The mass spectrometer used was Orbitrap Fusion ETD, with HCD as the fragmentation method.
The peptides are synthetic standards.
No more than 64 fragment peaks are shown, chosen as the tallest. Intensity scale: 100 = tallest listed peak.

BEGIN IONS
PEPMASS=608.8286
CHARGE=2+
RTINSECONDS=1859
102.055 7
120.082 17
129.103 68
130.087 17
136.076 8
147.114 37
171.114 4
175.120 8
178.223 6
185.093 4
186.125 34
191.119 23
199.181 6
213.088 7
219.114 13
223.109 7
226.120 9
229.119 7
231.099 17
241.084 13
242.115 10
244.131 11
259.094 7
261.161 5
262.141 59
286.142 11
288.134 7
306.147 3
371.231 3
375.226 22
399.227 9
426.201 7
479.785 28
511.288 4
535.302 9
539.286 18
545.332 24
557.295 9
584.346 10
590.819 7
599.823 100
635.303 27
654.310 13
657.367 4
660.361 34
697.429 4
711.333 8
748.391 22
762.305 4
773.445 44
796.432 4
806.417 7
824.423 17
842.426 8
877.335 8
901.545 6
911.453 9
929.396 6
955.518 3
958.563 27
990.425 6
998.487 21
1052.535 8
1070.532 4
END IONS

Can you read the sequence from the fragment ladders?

The neutral mass calculated from the precursor m/z 608.8286 and charge 2+ is 1215.643 Da.

y series, C-terminal residue first, counted from water plus a proton (19.018):
y1 147.114: +128.096 = K
y2 262.141: +115.027 = D
y3 375.226: +113.085 = L/I
y5 545.332: +170.106 = maybe A + V, or G + L/I; order not shown
y6 660.361: +115.029 = D
y7 773.445: +113.084 = L/I
y8 901.545: +128.100 = K
y9 958.563: +57.018 = G
Remainder from the last y ion to MH+: 258.09 = tentatively E + E

b ladder (N-terminus first), start = proton (1.007):
b2 259.094: +258.087 = tentatively E + E
b(n) 557.295: +298.201 = residues not identified by this step
b(n) 842.426: +285.131 = maybe E + R, or V + W; order not shown
b(n) 955.518: +113.092 = L/I
Step from the final b ion to the whole peptide (MH+ - H2O): 243.12 = maybe D + K, or R + S; order not shown

Together the steps give {258.087}GKLD{170.106}LDK, with each open stretch written as its mass. L = Leu or Ile.

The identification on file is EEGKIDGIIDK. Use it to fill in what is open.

258.087 Da is EE, whose residues add up to 258.085.
170.106 Da is GI, whose residues add up to 170.106.
Its calculated mass is 1215.635 Da, and the precursor gives 1215.643.

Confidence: confident, 99%
Assigned peaks: 102.055: a1, 129.103: y1-H2O, 130.087: y1-NH3, 147.114: y1, 171.114: internal-GI, 186.125: internal-GK, 229.119: internal-ID, 231.099: a2, 241.084: b2-H2O, 244.131: y2-H2O, 259.094: b2, 262.141: y2, 286.142: internal-IDG, 375.226: y3, 399.227: internal-IDGI, 426.201: b4-H2O, 479.785: y9^2, 535.302: y10-H2O^2, 539.286: b5-H2O, 545.332: y5, 557.295: b5, 599.823: precursor-H2O^2, 654.310: b6-H2O, 660.361: y6, 711.333: b7-H2O, 773.445: y7, 824.423: b8-H2O, 842.426: b8, 901.545: y8, 955.518: b9, 958.563: y9, 1052.535: b10-H2O